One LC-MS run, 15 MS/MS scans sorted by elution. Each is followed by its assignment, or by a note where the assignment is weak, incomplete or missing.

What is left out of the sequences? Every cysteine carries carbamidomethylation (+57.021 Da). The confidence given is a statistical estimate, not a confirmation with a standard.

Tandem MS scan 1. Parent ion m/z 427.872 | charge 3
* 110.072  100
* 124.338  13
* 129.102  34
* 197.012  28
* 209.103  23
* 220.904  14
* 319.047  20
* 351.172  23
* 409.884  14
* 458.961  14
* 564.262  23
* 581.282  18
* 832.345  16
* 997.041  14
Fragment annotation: 564.262 = y6; 832.345 = y8; 209.103 = b2; 351.172 = b4; 581.282 = b6; 129.102 = y1-H2O; 110.072 = imm(H)
Top hit: HAAAVMHSESGGK
Confidence: 0.90
Explained intensity: 67%
Observed mass: 1280.594 Da
Residues whose order the peaks leave open: H1-A2, S8-K13

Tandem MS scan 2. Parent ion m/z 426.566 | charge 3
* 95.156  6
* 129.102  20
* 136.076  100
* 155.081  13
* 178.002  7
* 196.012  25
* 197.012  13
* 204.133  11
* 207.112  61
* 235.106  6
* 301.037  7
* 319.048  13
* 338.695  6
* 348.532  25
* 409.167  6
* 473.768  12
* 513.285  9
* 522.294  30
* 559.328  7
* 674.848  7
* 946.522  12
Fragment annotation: 204.133 = y2; 946.522 = y9; 473.768 = y9(2+); 522.294 = y10(2+); 348.532 = y10(3+); 235.106 = b2; 129.102 = y1-H2O; 513.285 = y10-H2O(2+); 207.112 = a2; 155.081 = int PG; 136.076 = imm(Y)
Top hit: AYPGNTTKIQGK
Confidence: 0.90
Explained intensity: 75%
Observed mass: 1276.676 Da
Residues whose order the peaks leave open: A1-Y2, G4-Q10, G11-K12

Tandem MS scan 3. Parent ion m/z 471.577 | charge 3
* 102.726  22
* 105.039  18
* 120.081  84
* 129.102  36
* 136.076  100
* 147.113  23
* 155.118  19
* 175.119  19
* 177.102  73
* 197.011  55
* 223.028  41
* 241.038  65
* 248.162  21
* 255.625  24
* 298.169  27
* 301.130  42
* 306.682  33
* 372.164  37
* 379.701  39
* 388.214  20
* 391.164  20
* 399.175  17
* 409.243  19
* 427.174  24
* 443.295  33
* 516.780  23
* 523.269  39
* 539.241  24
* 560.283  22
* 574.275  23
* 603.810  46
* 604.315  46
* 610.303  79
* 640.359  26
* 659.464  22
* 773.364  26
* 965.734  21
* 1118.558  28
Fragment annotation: 147.113 = y1; 248.162 = y2; 523.269 = y5; 610.303 = y6; 773.364 = y7; 640.359 = b5; 129.102 = y1-H2O; 560.283 = y10-H2O(2+); 255.625 = b4-NH3(2+); 574.275 = b10-H2O(2+); 399.175 = int FHN; 120.081 = imm(F); 136.076 = imm(Y)
Top hit: KFHNLYSSTSTK
Confidence: 0.90
Explained intensity: 39%
Observed mass: 1411.709 Da
Residues whose order the peaks leave open: K1-L5, S8-S10

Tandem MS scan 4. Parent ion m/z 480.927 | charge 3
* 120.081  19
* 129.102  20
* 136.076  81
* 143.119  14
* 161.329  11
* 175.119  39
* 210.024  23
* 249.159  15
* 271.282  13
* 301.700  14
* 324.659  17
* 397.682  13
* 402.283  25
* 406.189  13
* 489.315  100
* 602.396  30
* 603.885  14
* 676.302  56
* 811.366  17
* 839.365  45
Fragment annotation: 175.119 = y1; 402.283 = y3; 489.315 = y4; 602.396 = y5; 301.700 = y5(2+); 676.302 = b6; 839.365 = b7; 811.366 = a7; 120.081 = imm(F); 136.076 = imm(Y)
Top hit: GGREFEYLSVKR
Confidence: 0.90
Explained intensity: 74%
Observed mass: 1439.759 Da
Residues whose order the peaks leave open: G1-E6, V10-K11

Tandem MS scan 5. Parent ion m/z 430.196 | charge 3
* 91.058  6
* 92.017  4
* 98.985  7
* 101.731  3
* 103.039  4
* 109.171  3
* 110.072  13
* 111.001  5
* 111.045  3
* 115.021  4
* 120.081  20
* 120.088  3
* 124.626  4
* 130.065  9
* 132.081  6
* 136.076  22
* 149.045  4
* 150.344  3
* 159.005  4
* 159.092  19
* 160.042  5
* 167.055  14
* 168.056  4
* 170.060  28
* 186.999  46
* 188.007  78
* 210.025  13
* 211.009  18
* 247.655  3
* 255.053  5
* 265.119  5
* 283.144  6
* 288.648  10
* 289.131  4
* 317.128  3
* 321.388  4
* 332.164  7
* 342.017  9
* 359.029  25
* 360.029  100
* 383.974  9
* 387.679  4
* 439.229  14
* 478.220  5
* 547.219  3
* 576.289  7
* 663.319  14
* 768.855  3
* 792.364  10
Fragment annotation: 439.229 = y3; 576.289 = y4; 288.648 = y4(2+); 663.319 = y5; 332.164 = y5(2+); 792.364 = y6; 478.220 = y7(2+); 387.679 = y6-H2O(2+); 110.072 = imm(H); 120.081 = imm(F); 136.076 = imm(Y); 159.092 = imm(W)
Top hit: WFYESHYTR
Confidence: 0.99
Explained intensity: 24%
Observed mass: 1287.566 Da
Residues whose order the peaks leave open: W1-F2, Y7-R9

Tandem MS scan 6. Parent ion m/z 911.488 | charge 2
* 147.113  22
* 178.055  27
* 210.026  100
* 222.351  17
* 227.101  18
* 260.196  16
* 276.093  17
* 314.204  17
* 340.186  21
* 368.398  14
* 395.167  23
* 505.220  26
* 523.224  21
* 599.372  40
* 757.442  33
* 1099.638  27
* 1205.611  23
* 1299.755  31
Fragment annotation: 147.113 = y1; 260.196 = y2; 599.372 = y5; 757.442 = y7; 1099.638 = y11; 1299.755 = y13; 395.167 = b3; 523.224 = b4; 505.220 = b4-H2O; 227.101 = int PE; 340.186 = int PEL
Top hit: EQHQSLSLAASAPELIK
Confidence: 0.90
Explained intensity: 56%
Observed mass: 1820.961 Da
Residues whose order the peaks leave open: E1-H3, S5-L6, S7-A10, S11-A12, P13-L15

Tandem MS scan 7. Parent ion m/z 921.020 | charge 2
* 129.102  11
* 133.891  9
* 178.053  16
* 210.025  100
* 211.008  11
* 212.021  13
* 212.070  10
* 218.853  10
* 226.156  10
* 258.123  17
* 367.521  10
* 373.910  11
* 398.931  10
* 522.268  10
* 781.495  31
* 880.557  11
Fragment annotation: 781.495 = y7; 880.557 = y8; 258.123 = b2; 129.102 = y1-H2O; 226.156 = y2-H2O
Top hit: WALTDNFLVPKSPKPK
Confidence: 0.60
Observed mass: 1840.025 Da

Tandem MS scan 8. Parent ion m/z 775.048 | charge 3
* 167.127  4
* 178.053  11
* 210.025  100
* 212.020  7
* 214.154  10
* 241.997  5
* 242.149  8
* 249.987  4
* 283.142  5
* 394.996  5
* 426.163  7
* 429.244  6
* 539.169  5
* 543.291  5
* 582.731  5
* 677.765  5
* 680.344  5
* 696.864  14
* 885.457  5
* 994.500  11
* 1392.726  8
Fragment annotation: 429.244 = y4; 543.291 = y5; 680.344 = y6; 994.500 = y10; 1392.726 = y14; 696.864 = y14(2+); 242.149 = b2; 214.154 = a2; 426.163 = int YFD
Top hit: QLYFDYTPSTLGASVHNPNAK
Confidence: 0.90
Explained intensity: 32%
Observed mass: 2322.122 Da
Residues whose order the peaks leave open: Q1-L2, Y3-T7, P8-L11, G12-V15, P18-K21

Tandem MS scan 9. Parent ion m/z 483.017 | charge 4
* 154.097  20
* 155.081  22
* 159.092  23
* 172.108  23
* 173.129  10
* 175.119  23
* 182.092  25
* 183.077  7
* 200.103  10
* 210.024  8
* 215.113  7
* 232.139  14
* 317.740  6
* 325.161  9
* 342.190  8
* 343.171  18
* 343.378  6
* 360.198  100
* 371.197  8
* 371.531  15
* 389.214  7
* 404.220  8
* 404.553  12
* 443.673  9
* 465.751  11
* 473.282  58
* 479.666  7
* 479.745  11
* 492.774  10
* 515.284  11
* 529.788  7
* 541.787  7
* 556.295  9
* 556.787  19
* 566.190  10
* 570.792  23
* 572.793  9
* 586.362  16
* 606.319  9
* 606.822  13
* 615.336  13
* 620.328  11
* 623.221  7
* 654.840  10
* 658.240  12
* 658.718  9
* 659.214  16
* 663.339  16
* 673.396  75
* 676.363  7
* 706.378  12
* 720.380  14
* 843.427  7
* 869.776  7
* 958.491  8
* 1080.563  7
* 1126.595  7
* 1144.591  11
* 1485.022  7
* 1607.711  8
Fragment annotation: 175.119 = y1; 232.139 = y2; 360.198 = y3; 473.282 = y4; 586.362 = y5; 673.396 = y6; 200.103 = b2; 215.113 = y2-NH3; 342.190 = y3-H2O; 343.171 = y3-NH3; 182.092 = b2-H2O; 183.077 = b2-NH3; 663.339 = b11-H2O(2+); 720.380 = b12-NH3(2+); 172.108 = a2; 159.092 = imm(W)
Top hit: QAPFKRENWVSLIQGR
Confidence: 0.90
Explained intensity: 49%
Observed mass: 1928.039 Da
Residues whose order the peaks leave open: Q1-A2, P3-V10

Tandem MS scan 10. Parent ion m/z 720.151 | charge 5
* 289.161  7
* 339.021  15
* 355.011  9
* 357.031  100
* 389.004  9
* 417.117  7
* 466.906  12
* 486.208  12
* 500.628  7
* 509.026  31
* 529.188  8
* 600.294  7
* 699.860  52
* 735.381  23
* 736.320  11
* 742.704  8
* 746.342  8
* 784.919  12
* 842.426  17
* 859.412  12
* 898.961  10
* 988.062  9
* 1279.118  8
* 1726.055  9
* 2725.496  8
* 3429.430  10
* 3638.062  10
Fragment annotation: 699.860 = y11(2+); 466.906 = y11(3+); 735.381 = y12(2+); 784.919 = y13(2+); 842.426 = y14(2+); 898.961 = y15(2+); 486.208 = b4; 859.412 = b7; 736.320 = b13(2+); 1279.118 = b23(2+)
Top hit: FSHNPYIDPDGVEVTELDVAPFNTHEQIKER
Confidence: 0.90
Explained intensity: 39%
Observed mass: 3595.719 Da
Residues whose order the peaks leave open: F1-N4, P5-I7, D8-E13, V14-E16, P21-N23, T24-R31

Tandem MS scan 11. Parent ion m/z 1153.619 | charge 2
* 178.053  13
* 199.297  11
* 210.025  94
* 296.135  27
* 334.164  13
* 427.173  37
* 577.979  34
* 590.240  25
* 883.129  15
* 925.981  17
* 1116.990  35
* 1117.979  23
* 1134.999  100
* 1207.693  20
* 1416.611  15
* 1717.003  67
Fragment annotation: 1207.693 = y11; 1717.003 = y16; 296.135 = b3; 427.173 = b4; 590.240 = b5
Top hit: TGHMYPADILPLNPEAVAKLR
Confidence: 0.60
Observed mass: 2305.223 Da

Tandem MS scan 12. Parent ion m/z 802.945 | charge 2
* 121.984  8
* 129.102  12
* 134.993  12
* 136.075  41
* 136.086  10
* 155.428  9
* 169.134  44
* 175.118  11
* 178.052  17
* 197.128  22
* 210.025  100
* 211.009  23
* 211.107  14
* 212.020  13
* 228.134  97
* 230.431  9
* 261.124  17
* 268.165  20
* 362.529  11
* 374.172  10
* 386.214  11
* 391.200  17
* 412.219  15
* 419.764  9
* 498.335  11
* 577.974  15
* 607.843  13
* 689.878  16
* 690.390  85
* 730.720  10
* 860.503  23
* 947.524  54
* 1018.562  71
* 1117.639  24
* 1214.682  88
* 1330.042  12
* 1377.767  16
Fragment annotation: 175.118 = y1; 690.390 = y6; 860.503 = y8; 947.524 = y9; 1018.562 = y10; 1117.639 = y11; 1214.682 = y12; 607.843 = y12(2+); 1377.767 = y13; 228.134 = b2; 391.200 = b3; 211.107 = b2-NH3; 374.172 = b3-NH3; 169.134 = int PV-CO; 197.128 = int PV; 261.124 = int YP; 268.165 = int PVA; 412.219 = int PVASG; 136.075 = imm(Y)
Top hit: LNYPVASGIPAFISR
Confidence: 0.99
Explained intensity: 69%
Observed mass: 1603.875 Da
Residues whose order the peaks leave open: L1-N2, G8-I9, P10-S14

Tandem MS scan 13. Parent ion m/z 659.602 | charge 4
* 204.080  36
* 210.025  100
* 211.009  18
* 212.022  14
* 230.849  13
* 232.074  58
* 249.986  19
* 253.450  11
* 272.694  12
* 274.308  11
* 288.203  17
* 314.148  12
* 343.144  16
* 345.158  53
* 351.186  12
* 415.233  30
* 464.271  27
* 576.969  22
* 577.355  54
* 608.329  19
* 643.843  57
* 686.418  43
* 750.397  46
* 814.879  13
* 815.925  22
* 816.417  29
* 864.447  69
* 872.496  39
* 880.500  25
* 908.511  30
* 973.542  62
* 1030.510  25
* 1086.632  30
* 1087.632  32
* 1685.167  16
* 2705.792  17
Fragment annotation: 288.203 = y2; 415.233 = y7(2+); 608.329 = y11(2+); 643.843 = y12(2+); 750.397 = y14(2+); 815.925 = y15(2+); 864.447 = y16(2+); 351.186 = b3; 464.271 = b4; 577.355 = b5; 908.511 = b8; 343.144 = int PMN; 345.158 = int MNV
Top hit: RGHLLPSFPMNVASAIDGRAQELR
Confidence: 0.90
Explained intensity: 41%
Observed mass: 2634.379 Da
Residues whose order the peaks leave open: R1-H3, P6-F8, N11-V12, S14-D17, G18-E22, L23-R24

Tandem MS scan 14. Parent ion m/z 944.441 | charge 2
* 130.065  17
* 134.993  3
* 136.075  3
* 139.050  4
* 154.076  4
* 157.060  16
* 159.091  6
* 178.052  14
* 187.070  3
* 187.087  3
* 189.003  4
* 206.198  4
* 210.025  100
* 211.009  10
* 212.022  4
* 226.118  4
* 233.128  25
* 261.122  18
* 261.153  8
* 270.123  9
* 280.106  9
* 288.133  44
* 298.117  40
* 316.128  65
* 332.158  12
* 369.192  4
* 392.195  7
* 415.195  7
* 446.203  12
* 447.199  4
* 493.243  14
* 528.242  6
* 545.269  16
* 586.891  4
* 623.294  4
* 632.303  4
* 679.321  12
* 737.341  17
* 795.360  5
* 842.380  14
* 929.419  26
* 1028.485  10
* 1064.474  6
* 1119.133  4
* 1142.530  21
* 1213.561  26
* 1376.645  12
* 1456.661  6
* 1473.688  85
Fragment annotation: 261.153 = y2; 392.195 = y3; 493.243 = y4; 679.321 = y5; 842.380 = y6; 929.419 = y7; 1028.485 = y8; 1142.530 = y9; 1213.561 = y10; 1376.645 = y11; 1473.688 = y12; 737.341 = y12(2+); 316.128 = b2; 415.195 = b3; 1456.661 = y12-NH3; 298.117 = b2-H2O; 288.133 = a2; 233.128 = int PY-CO; 261.122 = int PY; 332.158 = int PYA; 446.203 = int PYAN; 545.269 = int PYANV; 632.303 = int PYANVS; 136.075 = imm(Y); 159.091 = imm(W)
Top hit: EWVPYANVSYWTMNK
Confidence: 0.99
Explained intensity: 68%
Observed mass: 1886.867 Da
Residues whose order the peaks leave open: E1-W2, N14-K15

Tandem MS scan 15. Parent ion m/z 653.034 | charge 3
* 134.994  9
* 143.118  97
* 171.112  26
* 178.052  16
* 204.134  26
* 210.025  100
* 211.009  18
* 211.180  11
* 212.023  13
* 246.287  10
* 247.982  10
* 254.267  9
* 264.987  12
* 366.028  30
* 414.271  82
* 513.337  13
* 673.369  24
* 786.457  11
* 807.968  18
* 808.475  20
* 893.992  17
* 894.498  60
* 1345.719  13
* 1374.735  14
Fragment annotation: 204.134 = y2; 414.271 = y4; 513.337 = y5; 673.369 = y6; 786.457 = y7; 807.968 = y14(2+); 893.992 = y16(2+); 171.112 = b2; 143.118 = a2; 808.475 = y14(2+) M+1
Top hit: GLGDAFDRLLLLCVPLGK
Confidence: 0.90
Explained intensity: 51%
Protein: Uncharacterized protein (ECC02_009156, A0A7J6XUY3)
Observed mass: 1956.080 Da
Residues whose order the peaks leave open: G1-L2, G3-D4, A5-L11, P15-L16, G17-K18

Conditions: The study covers Leishmania tarentolae and Trypanosoma cruzi cruzi. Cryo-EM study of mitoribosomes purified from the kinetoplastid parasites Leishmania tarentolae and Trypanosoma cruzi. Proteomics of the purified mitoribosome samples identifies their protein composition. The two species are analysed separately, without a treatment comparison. Proteins precipitated in cold ammonium acetate/methanol, digested with trypsin, analysed by nanoLC-MS/MS on a Q Exactive Plus with EASY-nanoLC 1000, label-free. Protein digestion was performed with trypsin.